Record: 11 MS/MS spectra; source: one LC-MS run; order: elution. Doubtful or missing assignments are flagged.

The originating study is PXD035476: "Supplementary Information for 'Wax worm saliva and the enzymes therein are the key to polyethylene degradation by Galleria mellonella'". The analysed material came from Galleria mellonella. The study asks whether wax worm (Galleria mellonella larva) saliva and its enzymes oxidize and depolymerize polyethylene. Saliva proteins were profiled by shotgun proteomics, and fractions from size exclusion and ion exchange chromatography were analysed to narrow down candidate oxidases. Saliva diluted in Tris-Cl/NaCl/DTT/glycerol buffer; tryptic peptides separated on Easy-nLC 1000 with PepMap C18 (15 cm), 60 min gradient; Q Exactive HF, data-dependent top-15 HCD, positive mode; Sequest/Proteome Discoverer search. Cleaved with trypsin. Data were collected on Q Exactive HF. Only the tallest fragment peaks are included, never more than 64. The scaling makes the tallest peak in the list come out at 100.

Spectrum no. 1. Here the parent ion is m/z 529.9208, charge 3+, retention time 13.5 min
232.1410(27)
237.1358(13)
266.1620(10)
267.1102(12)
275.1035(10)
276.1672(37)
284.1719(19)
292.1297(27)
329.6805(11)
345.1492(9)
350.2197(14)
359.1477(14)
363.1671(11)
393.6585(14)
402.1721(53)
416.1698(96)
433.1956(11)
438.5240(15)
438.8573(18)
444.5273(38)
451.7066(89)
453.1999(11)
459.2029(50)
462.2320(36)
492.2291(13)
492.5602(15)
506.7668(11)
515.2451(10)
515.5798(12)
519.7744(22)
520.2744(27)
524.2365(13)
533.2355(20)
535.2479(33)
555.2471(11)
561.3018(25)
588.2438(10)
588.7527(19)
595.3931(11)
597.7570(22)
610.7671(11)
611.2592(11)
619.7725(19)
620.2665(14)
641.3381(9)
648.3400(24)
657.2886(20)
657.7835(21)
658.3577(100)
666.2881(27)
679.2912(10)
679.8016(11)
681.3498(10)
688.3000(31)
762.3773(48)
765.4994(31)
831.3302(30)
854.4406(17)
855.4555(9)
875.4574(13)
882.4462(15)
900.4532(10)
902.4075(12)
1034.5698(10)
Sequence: LVHEAENVPVGETR and a calcium ion in place of two protons (+37.947 Da), position not fixed by the fragments
Match confidence: strong
Alternatives: none
Fragment ions: 658.3577 y6+, 416.1698 b7++, 459.2029 y12+++, 276.1672 y2+, 462.2320 y4+, 688.3000 y12++, 831.3302 b7+, 561.3018 y5+, 619.7725 y11++, 854.4406 y8-NH3+, 492.5602 y13+++ isotope, 350.2197 b3+, 359.1477 b6++, 492.2291 y13+++, 611.2592 y11-NH3++, 555.2471 b10-NH3++, 610.7671 y11-H2O++, 329.6805 y6++, 679.2912 y12-H2O++, 588.2438 b5+

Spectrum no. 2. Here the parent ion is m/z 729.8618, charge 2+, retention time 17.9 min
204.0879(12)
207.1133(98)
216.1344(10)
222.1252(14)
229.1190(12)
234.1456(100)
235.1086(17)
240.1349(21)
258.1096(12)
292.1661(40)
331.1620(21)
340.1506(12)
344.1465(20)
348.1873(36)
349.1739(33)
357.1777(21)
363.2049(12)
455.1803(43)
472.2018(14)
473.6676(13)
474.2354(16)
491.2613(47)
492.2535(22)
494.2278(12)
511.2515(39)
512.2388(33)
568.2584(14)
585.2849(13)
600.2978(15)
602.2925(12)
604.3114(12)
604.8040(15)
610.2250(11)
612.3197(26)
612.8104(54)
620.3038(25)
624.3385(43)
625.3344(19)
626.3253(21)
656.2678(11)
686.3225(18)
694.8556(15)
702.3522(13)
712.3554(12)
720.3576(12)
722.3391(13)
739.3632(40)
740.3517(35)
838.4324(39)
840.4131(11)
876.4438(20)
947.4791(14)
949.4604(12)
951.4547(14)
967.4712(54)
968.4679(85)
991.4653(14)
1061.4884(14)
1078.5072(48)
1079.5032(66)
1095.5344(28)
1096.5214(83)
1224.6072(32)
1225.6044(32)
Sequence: AYKQ(deam)EVDLYNSK
Match confidence: moderate
Alternatives: AYKQEVDLYNSK selected as M+1 - very weak
The 1 Da shift has two readings: isotope or deamidation.
Fragment ions under the best match: 234.1456 y2+, 207.1133 a2+, 1096.5214 y9+, 1079.5032 y9-NH3+, 967.4712 y8+, 612.8104 y10++, 1078.5072 y9-H2O+, 624.3385 y5+, 292.1661 internal-YK, 739.3632 y6+, 511.2515 y4+, 838.4324 y7+, 348.1873 y3+, 1225.6044 y10+ isotope, 1224.6072 y10+, 492.2535 b4+, 331.1620 y3-NH3+, 344.1465 internal-EVD, 235.1086 b2+, 474.2354 b4-H2O+, 722.3391 y6-NH3+, 702.3522 b6-H2O+, 949.4604 y8-H2O+, 229.1190 internal-EV, 363.2049 b3+, 494.2278 y4-NH3+, 720.3576 b6+, 216.1344 y2-H2O+

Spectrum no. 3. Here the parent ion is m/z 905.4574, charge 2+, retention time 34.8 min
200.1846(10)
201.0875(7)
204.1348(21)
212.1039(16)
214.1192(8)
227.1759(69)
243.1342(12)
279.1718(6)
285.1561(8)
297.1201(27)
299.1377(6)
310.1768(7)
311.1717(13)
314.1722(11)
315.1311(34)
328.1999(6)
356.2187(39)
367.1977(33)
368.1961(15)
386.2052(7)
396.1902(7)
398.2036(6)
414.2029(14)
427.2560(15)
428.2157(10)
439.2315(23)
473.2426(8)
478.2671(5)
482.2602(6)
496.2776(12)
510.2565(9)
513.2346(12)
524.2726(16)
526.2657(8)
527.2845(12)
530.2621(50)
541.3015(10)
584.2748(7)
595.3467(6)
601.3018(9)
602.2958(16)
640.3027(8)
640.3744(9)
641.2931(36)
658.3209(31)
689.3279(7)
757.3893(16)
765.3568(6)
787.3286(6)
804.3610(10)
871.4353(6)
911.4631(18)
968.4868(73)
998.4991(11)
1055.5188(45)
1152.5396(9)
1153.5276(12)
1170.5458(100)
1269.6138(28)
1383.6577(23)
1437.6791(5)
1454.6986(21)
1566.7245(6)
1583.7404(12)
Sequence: unidentified

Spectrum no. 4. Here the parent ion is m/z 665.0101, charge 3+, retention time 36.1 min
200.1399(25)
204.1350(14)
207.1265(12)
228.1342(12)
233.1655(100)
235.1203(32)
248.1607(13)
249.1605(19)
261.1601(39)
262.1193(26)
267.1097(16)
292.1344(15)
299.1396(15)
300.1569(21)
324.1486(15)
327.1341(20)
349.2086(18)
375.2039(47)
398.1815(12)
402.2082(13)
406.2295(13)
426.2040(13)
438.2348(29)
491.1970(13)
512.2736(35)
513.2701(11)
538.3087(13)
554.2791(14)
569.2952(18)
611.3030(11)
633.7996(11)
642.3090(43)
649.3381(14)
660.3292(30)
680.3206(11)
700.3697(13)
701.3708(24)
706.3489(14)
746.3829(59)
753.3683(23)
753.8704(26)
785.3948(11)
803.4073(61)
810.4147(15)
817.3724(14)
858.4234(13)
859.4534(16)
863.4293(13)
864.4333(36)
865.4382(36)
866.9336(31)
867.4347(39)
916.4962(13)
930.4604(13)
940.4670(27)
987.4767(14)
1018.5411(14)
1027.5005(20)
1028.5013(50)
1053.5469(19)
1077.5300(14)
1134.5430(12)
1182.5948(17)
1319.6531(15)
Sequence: unassigned

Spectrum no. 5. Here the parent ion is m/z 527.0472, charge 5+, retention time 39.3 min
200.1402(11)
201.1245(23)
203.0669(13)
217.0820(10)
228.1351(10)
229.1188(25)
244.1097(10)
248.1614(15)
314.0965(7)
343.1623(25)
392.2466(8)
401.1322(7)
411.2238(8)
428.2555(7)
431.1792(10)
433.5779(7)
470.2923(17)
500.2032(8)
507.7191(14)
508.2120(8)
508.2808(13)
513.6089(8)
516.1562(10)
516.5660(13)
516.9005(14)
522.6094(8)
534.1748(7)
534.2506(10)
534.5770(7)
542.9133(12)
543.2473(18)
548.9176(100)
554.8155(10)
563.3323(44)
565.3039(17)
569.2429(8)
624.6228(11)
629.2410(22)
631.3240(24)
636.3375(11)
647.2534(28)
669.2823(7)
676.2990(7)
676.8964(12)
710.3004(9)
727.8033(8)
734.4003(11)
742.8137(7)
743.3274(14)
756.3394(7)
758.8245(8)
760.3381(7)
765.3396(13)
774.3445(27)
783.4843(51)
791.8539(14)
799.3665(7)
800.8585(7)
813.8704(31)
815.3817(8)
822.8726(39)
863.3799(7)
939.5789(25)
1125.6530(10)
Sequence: LDSDSEIAGVPPLHADGPGEAGPYTK with a potassium ion in place of a proton (+37.956 Da); the site is not settled
Match confidence: strong
Alternatives: none
Fragment ions: 548.9176 y16+++, 822.8726 y16++, 813.8704 y16-H2O++, 647.2534 b6+, 774.3445 y15++, 229.1188 b2+, 631.3240 internal-PPLHAD, 201.1245 a2+, 629.2410 b6-H2O+, 565.3039 y5+, 248.1614 y2+, 516.9005 y15+++ isotope, 507.7191 y10++, 765.3396 y15-H2O++, 203.0669 internal-DS, 516.5660 y15+++, 508.2808 y4+, 636.3375 y6+, 624.6228 y19+++, 217.0820 internal-SE, 228.1351 internal-AGV, 431.1792 b4+, 500.2032 b5-H2O+, 411.2238 y3+, 669.2823 y13++, 760.3381 b7+

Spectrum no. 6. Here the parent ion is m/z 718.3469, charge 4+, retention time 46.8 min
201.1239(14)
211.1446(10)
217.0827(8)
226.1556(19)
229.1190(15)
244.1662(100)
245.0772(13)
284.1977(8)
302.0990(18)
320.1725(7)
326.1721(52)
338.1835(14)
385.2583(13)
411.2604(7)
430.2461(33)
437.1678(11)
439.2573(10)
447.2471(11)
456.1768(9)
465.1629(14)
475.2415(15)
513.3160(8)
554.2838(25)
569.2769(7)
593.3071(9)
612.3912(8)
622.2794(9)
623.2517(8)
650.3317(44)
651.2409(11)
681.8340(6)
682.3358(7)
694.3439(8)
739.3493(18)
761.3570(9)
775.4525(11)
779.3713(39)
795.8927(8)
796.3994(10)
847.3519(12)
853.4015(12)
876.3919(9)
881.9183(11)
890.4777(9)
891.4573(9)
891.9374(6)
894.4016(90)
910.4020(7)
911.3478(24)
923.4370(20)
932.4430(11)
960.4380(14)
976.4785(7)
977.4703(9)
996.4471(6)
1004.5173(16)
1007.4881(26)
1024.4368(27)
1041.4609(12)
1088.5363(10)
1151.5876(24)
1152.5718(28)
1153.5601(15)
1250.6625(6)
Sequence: no reliable match

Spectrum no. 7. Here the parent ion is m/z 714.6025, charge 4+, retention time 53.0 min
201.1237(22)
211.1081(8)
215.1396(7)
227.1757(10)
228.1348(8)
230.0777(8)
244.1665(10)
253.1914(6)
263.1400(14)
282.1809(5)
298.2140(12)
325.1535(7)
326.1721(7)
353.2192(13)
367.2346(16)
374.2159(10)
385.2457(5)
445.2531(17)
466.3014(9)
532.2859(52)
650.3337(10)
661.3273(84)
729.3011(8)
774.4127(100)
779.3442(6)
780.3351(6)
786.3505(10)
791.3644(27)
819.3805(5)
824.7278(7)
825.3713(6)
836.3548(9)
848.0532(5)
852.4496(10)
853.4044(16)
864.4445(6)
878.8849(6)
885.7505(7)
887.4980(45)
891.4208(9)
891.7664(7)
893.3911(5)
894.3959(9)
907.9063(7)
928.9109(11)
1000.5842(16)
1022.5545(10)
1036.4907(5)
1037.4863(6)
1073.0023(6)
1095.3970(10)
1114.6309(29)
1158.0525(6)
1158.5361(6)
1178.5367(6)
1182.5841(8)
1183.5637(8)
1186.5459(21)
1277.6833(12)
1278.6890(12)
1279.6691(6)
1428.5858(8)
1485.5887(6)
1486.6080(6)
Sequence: ALLSVGGDADNDDANKYNLLLESAQAR with a sodium ion in place of a proton (+21.982 Da) (unlocalised)
Match confidence: strong
Alternatives: none
Fragment ions: 774.4127 y7+, 661.3273 y6+, 532.2859 y5+, 887.4980 y8+, 1114.6309 y10+, 791.3644 y22+++, 201.1237 internal-LS, 1186.5459 y22++, 445.2531 y4+, 367.2346 b4-H2O+, 1000.5842 y9+, 853.4044 y24+++, 1278.6890 y11+ isotope, 298.2140 b3+, 1277.6833 y11+, 227.1757 internal-LL, 374.2159 y3+, 466.3014 b5-H2O+, 228.1348 internal-NL, 230.0777 internal-DN, 864.4445 y15++, 1036.4907 y18++, 385.2457 b4+

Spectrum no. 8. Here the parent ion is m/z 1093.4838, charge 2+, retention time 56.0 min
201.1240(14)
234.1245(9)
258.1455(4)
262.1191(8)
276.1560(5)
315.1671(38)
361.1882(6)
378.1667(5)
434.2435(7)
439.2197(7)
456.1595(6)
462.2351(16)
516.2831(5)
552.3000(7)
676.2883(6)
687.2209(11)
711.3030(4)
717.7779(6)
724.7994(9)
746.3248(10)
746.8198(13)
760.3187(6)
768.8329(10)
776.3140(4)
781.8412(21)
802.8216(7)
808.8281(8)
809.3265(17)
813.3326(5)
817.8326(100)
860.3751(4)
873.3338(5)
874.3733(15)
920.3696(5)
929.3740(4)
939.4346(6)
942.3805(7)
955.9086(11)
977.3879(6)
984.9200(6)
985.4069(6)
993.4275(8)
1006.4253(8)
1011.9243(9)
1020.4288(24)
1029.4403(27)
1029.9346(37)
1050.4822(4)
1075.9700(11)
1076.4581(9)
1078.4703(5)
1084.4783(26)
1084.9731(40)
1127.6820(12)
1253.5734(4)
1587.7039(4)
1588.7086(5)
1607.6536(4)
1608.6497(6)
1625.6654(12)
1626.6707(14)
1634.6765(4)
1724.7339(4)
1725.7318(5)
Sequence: SINFVGNYWQSNADLYEK plus a calcium ion in place of two protons (+37.947 Da), site not determined
Match confidence: strong
Alternatives: none
Fragment ions: 1084.9731 precursor-NH3++, 315.1671 b3+, 1084.4783 precursor-H2O++, 462.2351 b4+, 201.1240 b2+, 1626.6707 y13+ isotope, 1625.6654 y13+, 993.4275 y16++, 439.2197 y3+, 552.3000 y4+, 434.2435 a4+, 361.1882 internal-NFV, 977.3879 y8+, 984.9200 y16-NH3++, 1608.6497 y13-NH3+, 276.1560 y2+, 1725.7318 y14+ isotope, 873.3338 y7-NH3+, 813.3326 y13++, 1607.6536 y13-H2O+, 1634.6765 b14+, 1724.7339 y14+, 776.3140 y6+, 258.1455 y2-H2O+

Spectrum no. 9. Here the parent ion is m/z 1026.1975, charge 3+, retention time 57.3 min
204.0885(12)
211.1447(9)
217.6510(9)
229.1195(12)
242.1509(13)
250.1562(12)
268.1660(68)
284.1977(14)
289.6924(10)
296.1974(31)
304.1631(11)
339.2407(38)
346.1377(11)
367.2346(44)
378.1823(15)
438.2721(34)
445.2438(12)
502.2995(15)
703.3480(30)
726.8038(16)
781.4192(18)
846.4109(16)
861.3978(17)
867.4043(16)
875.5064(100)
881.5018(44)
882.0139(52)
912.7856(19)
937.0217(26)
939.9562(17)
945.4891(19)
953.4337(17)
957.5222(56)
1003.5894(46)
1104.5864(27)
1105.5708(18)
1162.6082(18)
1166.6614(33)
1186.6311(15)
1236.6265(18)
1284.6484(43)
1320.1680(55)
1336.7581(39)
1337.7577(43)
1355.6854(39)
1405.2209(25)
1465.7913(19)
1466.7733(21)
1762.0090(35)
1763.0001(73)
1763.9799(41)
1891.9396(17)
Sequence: APVVAANMDTTN(deam)EPSLQGLYKPYIVVER
Match confidence: moderate
Alternatives: APVVAAN(deam)MDTTNEPSLQGLYKPYIVVER - very weak
The fragments leave the site open.
Fragment ions under the best match: 875.5064 y7+, 1763.0001 y15+ isotope, 268.1660 b3+, 1320.1680 y23++, 1003.5894 y8+, 881.5018 y15++, 367.2346 b4+, 1284.6484 y22++, 1337.7577 y11+ isotope, 1355.6854 y24++, 1336.7581 y11+, 339.2407 a4+, 1762.0090 y15+, 438.2721 b5+, 1166.6614 y9+, 296.1974 internal-PVV, 1104.5864 y19++, 937.0217 y16-H2O++, 1405.2209 y25++, 953.4337 b10-NH3+, 502.2995 y4+, 242.1509 internal-LQ, 229.1195 internal-VE, 250.1562 b3-H2O+, 304.1631 y2+

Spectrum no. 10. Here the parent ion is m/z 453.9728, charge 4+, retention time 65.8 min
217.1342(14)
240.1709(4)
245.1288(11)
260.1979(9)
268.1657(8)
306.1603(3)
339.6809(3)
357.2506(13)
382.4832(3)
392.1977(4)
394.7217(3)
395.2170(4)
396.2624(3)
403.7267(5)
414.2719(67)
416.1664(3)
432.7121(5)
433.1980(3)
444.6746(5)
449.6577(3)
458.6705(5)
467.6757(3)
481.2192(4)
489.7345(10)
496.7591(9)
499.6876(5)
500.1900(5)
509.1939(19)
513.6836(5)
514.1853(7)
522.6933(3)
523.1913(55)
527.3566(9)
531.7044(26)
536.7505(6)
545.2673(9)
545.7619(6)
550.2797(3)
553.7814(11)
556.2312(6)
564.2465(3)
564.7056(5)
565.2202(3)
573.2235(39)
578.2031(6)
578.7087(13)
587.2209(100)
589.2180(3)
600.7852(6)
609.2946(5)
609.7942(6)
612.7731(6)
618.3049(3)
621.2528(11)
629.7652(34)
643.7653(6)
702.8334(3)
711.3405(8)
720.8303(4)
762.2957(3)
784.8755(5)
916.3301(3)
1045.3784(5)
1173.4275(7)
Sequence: no confident match

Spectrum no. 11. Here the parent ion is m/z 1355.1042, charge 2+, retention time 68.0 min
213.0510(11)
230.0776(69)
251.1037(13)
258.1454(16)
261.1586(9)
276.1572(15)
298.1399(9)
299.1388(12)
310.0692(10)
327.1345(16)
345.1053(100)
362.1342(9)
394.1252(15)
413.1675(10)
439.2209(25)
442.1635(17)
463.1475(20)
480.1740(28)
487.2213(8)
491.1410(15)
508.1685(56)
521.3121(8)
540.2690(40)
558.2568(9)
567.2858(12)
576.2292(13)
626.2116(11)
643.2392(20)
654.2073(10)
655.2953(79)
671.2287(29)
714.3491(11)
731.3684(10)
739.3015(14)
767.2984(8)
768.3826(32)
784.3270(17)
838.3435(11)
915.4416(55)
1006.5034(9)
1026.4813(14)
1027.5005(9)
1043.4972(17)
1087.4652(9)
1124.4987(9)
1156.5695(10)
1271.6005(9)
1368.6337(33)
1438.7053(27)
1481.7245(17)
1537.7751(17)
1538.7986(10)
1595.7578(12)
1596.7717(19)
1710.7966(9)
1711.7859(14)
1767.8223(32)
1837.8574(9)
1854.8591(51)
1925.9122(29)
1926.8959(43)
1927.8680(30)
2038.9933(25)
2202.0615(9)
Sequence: NDDYYLASGDNIN(-nh3)DIQFIDTYEK
Match confidence: moderate
Alternatives: none
Fragment ions: 345.1053 b3+, 655.2953 y5+, 230.0776 b2+, 508.1685 b4+, 915.4416 y7+, 1854.8591 y16+, 540.2690 y4+, 1368.6337 y11+, 1767.8223 y15+, 768.3826 y6+, 671.2287 b5+, 1925.9122 y17+, 480.1740 a4+, 2038.9933 y18+, 439.2209 y3+, 643.2392 a5+, 1596.7717 y13+ isotope, 442.1635 internal-DYY, 1481.7245 y12+, 784.3270 b6+, 1043.4972 y8+, 258.1454 y2-H2O+, 327.1345 internal-YY, 276.1572 y2+, 491.1410 b4-NH3+, 394.1252 internal-DDY, 1026.4813 y8-NH3+, 1711.7859 y14+ isotope, 299.1388 internal-YY-CO, 1595.7578 y13+, 213.0510 b2-NH3+, 654.2073 b5-NH3+, 1156.5695 y9+, 261.1586 internal-FI, 2202.0615 y19+, 1710.7966 y14+, 1271.6005 y10+, 767.2984 b6-NH3+